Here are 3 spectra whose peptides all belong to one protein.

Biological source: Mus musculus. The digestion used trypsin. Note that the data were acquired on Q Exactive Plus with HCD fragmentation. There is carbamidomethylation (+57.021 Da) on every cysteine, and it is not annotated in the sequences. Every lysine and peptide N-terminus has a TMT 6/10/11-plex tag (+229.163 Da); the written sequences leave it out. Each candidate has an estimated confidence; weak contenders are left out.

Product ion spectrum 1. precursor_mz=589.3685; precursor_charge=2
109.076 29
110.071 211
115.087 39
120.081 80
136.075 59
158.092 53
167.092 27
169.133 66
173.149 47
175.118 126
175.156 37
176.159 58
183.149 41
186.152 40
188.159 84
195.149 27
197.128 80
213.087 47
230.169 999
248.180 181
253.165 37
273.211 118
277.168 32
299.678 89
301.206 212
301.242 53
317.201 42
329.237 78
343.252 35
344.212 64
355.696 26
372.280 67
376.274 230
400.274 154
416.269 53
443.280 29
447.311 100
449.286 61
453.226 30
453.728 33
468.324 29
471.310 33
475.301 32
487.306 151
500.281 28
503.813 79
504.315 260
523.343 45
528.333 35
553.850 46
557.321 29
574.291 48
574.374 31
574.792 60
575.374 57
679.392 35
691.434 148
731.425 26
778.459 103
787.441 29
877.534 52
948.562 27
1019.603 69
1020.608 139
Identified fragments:
| m/z | ion |
|---|---|
| 376.27 | y1 |
| 447.31 | y2 |
| 691.43 | y4 |
| 778.46 | y5 |
| 877.53 | y6 |
| 301.21 | b1 |
| 400.27 | b2 |
| 487.31 | b3 |
| 731.43 | b5 |
| 273.21 | a1 |
| 372.28 | a2 |
| 120.08 | Imm-F |
| 230.17 | tag ion |
Candidate: AVSPFAK (prob. 0.95)

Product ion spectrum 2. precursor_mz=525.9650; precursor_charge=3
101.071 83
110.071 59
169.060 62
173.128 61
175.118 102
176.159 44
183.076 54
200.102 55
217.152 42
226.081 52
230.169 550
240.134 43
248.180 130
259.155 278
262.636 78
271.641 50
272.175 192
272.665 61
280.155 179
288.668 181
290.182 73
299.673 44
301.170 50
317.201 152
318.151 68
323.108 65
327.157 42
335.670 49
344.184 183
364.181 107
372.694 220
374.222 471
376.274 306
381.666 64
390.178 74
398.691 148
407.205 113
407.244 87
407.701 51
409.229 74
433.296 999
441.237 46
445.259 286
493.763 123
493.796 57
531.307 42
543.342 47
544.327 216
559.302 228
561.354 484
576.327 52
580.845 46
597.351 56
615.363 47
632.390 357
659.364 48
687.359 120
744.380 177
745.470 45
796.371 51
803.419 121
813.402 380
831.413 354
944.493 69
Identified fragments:
| m/z | ion |
|---|---|
| 376.27 | y1 |
| 433.30 | y2 |
| 217.15 | y2 2+ |
| 561.35 | y3 |
| 632.39 | y4 |
| 745.47 | y5 |
| 317.20 | b1 |
| 445.26 | b2 |
| 559.30 | b3 |
| 687.36 | b4 |
| 744.38 | b5 |
| 831.41 | b6 |
| 944.49 | b7 |
| 543.34 | y3-H2O |
| 544.33 | y3-NH3 |
| 272.67 | y3-NH3 2+ |
| 615.36 | y4-NH3 |
| 813.40 | b6-H2O |
| 531.31 | a3 |
| 659.36 | a4 |
| 803.42 | a6 |
| 200.10 | internal AQ |
| 101.07 | Imm-Q |
| 230.17 | tag ion |
Candidate: SQNQGSLAQGK (prob. 0.99)

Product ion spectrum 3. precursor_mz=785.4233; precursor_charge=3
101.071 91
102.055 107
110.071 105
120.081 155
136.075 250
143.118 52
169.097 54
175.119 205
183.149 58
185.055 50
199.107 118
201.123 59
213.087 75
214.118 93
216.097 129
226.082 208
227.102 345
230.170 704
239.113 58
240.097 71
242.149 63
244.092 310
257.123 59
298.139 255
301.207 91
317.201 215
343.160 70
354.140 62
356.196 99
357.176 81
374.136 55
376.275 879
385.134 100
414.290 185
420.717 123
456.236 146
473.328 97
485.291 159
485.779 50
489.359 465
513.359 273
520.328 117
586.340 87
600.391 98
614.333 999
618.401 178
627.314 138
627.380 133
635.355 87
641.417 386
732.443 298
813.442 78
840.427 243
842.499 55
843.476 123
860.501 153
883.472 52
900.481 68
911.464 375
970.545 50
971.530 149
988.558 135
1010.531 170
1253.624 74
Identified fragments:
| m/z | ion |
|---|---|
| 376.28 | y1 |
| 489.36 | y2 |
| 618.40 | y3 |
| 732.44 | y4 |
| 860.50 | y5 |
| 988.56 | y6 |
| 317.20 | b1 |
| 485.29 | b3 |
| 614.33 | b4 |
| 840.43 | b6 |
| 911.46 | b7 |
| 1010.53 | b8 |
| 1253.62 | b10 |
| 600.39 | y3-H2O |
| 842.50 | y5-H2O |
| 843.48 | y5-NH3 |
| 970.55 | y6-H2O |
| 971.53 | y6-NH3 |
| 485.78 | y6-H2O 2+ |
| 813.44 | y12-H2O 2+ |
| 586.34 | a4 |
| 883.47 | a7 |
| 169.10 | internal PA |
| 199.11 | internal EP-CO |
| 214.12 | internal VN |
| 216.10 | internal NE-CO |
| 226.08 | internal NE-H2O |
| 227.10 | internal EP |
| 242.15 | internal IQ |
| 244.09 | internal NE |
| 257.12 | internal QQ |
| 298.14 | internal PAE |
| 343.16 | internal VNE |
| 357.18 | internal NEI |
| 101.07 | Imm-Q |
| 102.06 | Imm-E |
| 230.17 | tag ion |
Candidate: SPAEPEAVNEIQQNELK (prob. 0.99)

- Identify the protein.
  Phosphatidylinositide phosphatase SAC2 (Inpp5f, Q8CDA1).

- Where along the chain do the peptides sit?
  SQNQGSLAQGK (764-774), AVSPFAK (1067-1073), SPAEPEAVNEIQQNELK (1103-1119).

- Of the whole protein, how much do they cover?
  35 of 1132 residues; coverage 3%.